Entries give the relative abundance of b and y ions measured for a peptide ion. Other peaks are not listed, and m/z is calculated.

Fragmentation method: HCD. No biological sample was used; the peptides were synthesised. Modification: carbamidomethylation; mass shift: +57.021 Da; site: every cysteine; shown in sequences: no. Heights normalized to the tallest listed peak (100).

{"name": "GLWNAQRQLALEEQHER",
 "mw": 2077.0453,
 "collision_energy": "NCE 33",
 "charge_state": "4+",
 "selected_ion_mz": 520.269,
 "ms2": [[827.3642, 100, "y6"], [698.3217, 86, "y5"], [861.4375, 72, "y14 2+"], [569.2791, 66, "y4"], [804.4161, 65, "y13 2+"], [940.4483, 62, "y7"], [441.2205, 60, "y3"], [574.6274, 43, "y14 3+"], [171.1128, 33, "b2"], [1011.4854, 33, "y8"], [304.1616, 32, "y2"], [470.7278, 32, "y7 2+"], [175.1190, 31, "y1"], [536.6132, 26, "y13 3+"], [768.8975, 25, "y12 2+"], [471.2350, 18, "b4"], [506.2463, 18, "y8 2+"], [414.1858, 17, "y6 2+"], [470.2479, 17, "y11 3+"], [636.6539, 17, "y15 3+"], [221.1139, 15, "y3 2+"], [349.6645, 11, "y5 2+"], [512.9341, 9, "y12 3+"], [704.8682, 9, "y11 2+"], [357.1921, 6, "b3"], [562.7884, 6, "y9 2+"], [952.4741, 6, "b16 2+"], [418.2142, 5, "y10 3+"], [954.4904, 4, "b8"], [285.1432, 3, "y4 2+"], [1124.5695, 3, "y9"], [477.7488, 2, "b8 2+"], [542.2722, 2, "b5"], [1252.6281, 2, "y10"]]}

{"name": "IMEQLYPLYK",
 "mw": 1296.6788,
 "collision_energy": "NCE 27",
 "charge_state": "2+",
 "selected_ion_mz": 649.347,
 "ms2": [[520.3130, 100, "y4"], [1053.5615, 97, "y8"], [683.3763, 54, "y5"], [245.1318, 46, "b2"], [796.4603, 35, "y6"], [924.5189, 35, "y7"], [147.1128, 23, "y1"], [1184.6021, 22, "y9"], [310.1761, 16, "y2"], [502.2330, 16, "b4"], [374.1744, 12, "b3"], [592.8046, 11, "y9 2+"], [615.3171, 9, "b5"], [778.3804, 6, "b6"], [462.7631, 4, "y7 2+"], [988.5172, 4, "b8"]]}

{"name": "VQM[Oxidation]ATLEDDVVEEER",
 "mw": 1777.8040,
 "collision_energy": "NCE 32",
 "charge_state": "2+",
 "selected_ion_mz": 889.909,
 "ms2": [[1119.4800, 100, "y9"], [1232.5641, 83, "y10"], [228.1343, 78, "b2"], [1333.6118, 78, "y11"], [990.4374, 65, "y8"], [1404.6489, 56, "y12"], [562.2467, 42, "y4"], [875.4105, 42, "y7"], [661.3151, 41, "y5"], [760.3835, 38, "y6"], [375.1697, 35, "b3"], [433.2041, 32, "y3"], [175.1190, 25, "y1"], [304.1616, 20, "y2"], [1551.6843, 16, "y13"], [446.2068, 13, "b4"], [840.3751, 7, "y14 2+"], [547.2545, 6, "b5"], [660.3385, 4, "b6"], [789.3811, 3, "b7"], [904.4081, 2, "b8"]]}

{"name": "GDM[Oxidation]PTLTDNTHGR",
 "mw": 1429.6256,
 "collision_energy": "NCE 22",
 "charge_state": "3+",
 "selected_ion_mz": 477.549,
 "ms2": [[556.2782, 100, "y10 2+"], [320.0911, 21, "b3"], [507.7518, 7, "y9 2+"], [629.7959, 6, "y11 2+"], [457.2279, 5, "y8 2+"], [400.6859, 4, "y7 2+"], [800.3646, 3, "y7"], [913.4486, 3, "y8"], [173.0557, 2, "b2"], [584.2899, 2, "y5"], [699.3169, 2, "y6"], [232.1404, 1, "y2"], [292.6486, 1, "y5 2+"], [350.1621, 1, "y6 2+"], [369.1993, 1, "y3"], [1014.4963, 1, "y9"]]}

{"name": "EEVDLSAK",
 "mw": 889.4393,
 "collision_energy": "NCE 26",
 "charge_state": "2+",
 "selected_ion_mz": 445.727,
 "ms2": [[533.2930, 100, "y5"], [632.3614, 61, "y6"], [305.1819, 44, "y3"], [418.2660, 35, "y4"], [316.6843, 15, "y6 2+"], [147.1128, 11, "y1"], [218.1499, 11, "y2"], [259.0925, 9, "b2"], [761.4039, 5, "y7"]]}

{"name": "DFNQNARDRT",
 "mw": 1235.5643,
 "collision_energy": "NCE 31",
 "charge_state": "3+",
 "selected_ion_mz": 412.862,
 "ms2": [[487.7418, 100, "y8 2+"], [430.7203, 19, "y7 2+"], [120.0655, 10, "y1"], [366.6910, 6, "y6 2+"], [561.2759, 6, "y9 2+"], [276.1666, 5, "y2"], [263.1026, 3, "b2"], [309.6695, 3, "y5 2+"], [391.1936, 3, "y3"]]}

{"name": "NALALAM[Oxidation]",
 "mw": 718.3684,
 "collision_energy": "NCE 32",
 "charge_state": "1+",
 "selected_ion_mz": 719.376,
 "ms2": [[166.0532, 100, "y1"], [237.0903, 84, "y2"], [299.1714, 66, "b3"], [370.2085, 62, "b4"], [554.3297, 20, "b6"], [186.0873, 19, "b2"], [483.2926, 13, "b5"]]}

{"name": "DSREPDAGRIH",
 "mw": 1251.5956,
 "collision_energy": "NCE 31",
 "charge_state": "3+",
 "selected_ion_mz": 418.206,
 "ms2": [[277.1639, 100, "y5 2+"], [482.2834, 59, "y4"], [488.2100, 56, "b4"], [700.2897, 56, "b6"], [553.3205, 49, "y5"], [156.0768, 40, "y1"], [492.7283, 39, "b9 2+"], [668.3475, 23, "y6"], [585.2627, 22, "b5"], [383.2037, 16, "y7 2+"], [359.1674, 13, "b3"], [569.2916, 11, "y10 2+"], [525.7756, 8, "y9 2+"], [241.6453, 7, "y4 2+"], [350.6485, 7, "b6 2+"], [549.2703, 6, "b10 2+"], [203.0663, 5, "b2"], [269.1608, 5, "y2"], [293.1350, 5, "b5 2+"], [425.2619, 5, "y3"], [244.6086, 4, "b4 2+"], [765.4002, 3, "y7"], [828.3483, 1, "b8"]]}